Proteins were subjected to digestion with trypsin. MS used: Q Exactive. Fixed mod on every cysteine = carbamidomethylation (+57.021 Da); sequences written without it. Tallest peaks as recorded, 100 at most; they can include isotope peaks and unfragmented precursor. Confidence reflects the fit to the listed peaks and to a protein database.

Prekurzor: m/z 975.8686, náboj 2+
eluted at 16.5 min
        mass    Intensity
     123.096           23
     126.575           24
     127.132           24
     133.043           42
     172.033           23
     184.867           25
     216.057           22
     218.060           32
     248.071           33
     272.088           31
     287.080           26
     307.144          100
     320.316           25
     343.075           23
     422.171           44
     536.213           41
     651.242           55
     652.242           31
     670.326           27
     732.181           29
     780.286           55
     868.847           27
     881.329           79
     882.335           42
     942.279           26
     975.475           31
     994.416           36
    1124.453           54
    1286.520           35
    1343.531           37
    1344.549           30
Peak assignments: y2 (307.144), y3 (422.171), y4 (536.213), y5 (651.242), y6 (780.286), y7 (881.329), y8 (994.416), y10 (1286.520), y11 (1343.531), b3-18 (272.088), internal-CG (218.060), internal-SC (248.071), Imm-C(cam) (133.043), y5 isotope (652.242), y7 isotope (882.335)
Call: DSSCGTGYELTEDNDCK (high, 99%)
Mods: only the fixed ones
Elemental formula: C75H115N21O36S2
Mass error: -1.5 ppm
Bonds covered: 9 of 16
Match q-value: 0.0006
Neutral mass: 1949.723 Da
Order not shown by the fragments: D1-T6, Y8-E9, C16-K17